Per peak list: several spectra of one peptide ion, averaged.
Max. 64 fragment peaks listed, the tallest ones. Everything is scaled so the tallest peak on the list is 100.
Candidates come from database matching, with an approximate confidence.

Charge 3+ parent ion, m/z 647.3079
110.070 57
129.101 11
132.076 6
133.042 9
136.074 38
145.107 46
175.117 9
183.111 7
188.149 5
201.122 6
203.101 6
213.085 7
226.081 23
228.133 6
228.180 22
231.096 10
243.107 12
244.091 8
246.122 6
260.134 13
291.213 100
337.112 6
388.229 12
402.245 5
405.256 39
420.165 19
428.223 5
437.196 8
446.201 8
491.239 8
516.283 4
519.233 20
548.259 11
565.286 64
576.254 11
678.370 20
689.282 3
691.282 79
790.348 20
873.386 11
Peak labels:
- 291.213: y1
- 405.256: y2
- 565.286: y3
- 678.370: y4
- 260.134: b1
- 420.165: b2
- 519.233: b3
- 576.254: b4
- 691.282: b5
- 790.348: b6
- 388.229: y2-NH3
- 548.259: y3-NH3
- 873.386: b7-H2O
- 491.239: a3
- 183.111: int. VT-H2O
- 201.122: int. VT
- 203.101: int. TE-CO
- 213.085: int. TE-H2O
- 226.081: int. EN-H2O
- 231.096: int. TE
- 243.107: int. NQ
- 244.091: int. EN
- 133.042: imm. C(cam)
- 145.107: tag ion
Hits:
  [iTRAQ4plex]-DC[Carbamidomethyl]VGDVTENQIC[Carbamidomethyl]NK[iTRAQ4plex] (near certain, 99%)
Monoisotopic mass: 1938.9019 Da
Matched intensity: 74%
Residues the ladder does not order: T7-Q10

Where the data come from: This one is from Plasmodium falciparum. Fragmentation was carried out by HCD.